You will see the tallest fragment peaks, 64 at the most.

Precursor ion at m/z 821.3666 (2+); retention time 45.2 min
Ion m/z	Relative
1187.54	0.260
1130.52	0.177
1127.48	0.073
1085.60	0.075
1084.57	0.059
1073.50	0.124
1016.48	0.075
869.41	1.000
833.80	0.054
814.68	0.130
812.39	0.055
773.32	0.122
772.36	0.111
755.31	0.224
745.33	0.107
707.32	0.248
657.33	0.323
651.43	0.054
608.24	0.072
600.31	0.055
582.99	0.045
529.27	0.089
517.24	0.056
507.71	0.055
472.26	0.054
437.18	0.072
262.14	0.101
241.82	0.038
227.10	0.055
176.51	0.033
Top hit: GGGGPEGGGFPN[+0.9840]GAGPAER (very high, 99%)
PTMs: deamidation on N12 | Chemical formula: C68H100N22O26 | Calculated mass: 1640.7179 Da | Mass error: +0.4 ppm | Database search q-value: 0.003 | Source protein: Polyadenylate-binding protein-interacting protein 1 (PAIP1, Q9H074) | Residues: 22-40 | Taxon: Homo sapiens | Precursor neutral mass: 1640.719 Da | Order taken from the database: P5-E6, G15-R19
Peaks accounted for: y5 (529.27), y6 +A (600.31), y7 +G (657.33), y8 +N[+0.9840] (772.36), y9 +P (869.41), y10 +F (1016.48), y11 +G (1073.50), y12 +G (1130.52), y13 +G (1187.54), y15^2 +PE (707.32), b10 (773.32), b6-H2O (437.18), b9-H2O (608.24), b10-H2O (755.31), int. PE (227.10)

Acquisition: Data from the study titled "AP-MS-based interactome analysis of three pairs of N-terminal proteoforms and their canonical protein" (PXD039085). The analysed material came from Homo sapiens. Sample details: strain: HEK293T; material: cells (anti-FLAG pull-down from lysate); treatment: bait PAIP1-FLAG canonical (full-length). Proteolysis was carried out with trypsin. Fragmentation was carried out by HCD, with Q Exactive HF as the instrument.